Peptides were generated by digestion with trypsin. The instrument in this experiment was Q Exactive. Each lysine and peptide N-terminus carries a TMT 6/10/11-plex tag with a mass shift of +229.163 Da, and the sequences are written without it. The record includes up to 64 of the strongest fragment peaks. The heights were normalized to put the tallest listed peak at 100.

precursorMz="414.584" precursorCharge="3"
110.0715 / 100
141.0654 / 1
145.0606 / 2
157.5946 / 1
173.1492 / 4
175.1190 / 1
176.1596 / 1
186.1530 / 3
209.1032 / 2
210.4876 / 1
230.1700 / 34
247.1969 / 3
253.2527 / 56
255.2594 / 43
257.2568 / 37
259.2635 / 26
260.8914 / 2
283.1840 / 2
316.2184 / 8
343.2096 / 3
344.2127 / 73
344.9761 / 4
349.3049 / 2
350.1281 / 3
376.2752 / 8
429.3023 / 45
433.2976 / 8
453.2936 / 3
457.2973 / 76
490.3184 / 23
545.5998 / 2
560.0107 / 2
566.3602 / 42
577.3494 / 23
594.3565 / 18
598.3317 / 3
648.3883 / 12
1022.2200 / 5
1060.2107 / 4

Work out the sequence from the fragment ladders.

Precursor record: m/z 414.584 | charge 3+ | neutral mass 1240.730 Da.

y series, reading in from the C-terminus, initial value water plus a proton (19.018):
y1 376.2752: +357.2574 = K(+229.16)
y2 433.2976: +57.0224 = G
y3 490.3184: +57.0208 = G
y4 577.3494: +87.0310 = S
y5 648.3883: +71.0389 = A
From the final y ion to the whole peptide (MH+): 593.35 = a stretch that the mass alone does not identify

b fragments, read from the N-terminus, starting with one proton (1.007):
b1 344.2127: +343.2054 = N with the terminal +229.16
b2 457.2973: +113.0846 = L/I
b3 594.3565: +137.0592 = H

Peptide match NLHASGGK; calc. mass 1240.729 Da. The masses do not tell L from I, so that choice is not read from the ladders.

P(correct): 99%
Explained peaks:
| m/z | ion |
|---|---|
| 110.0715 | H immonium |
| 145.0606 | internal-SG |
| 209.1032 | internal-HA |
| 230.1700 | whole tag |
| 316.2184 | a1 |
| 344.2127 | b1 |
| 376.2752 | y1 |
| 429.3023 | a2 |
| 433.2976 | y2 |
| 457.2973 | b2 |
| 490.3184 | y3 |
| 566.3602 | a3 |
| 577.3494 | y4 |
| 594.3565 | b3 |
| 648.3883 | y5 |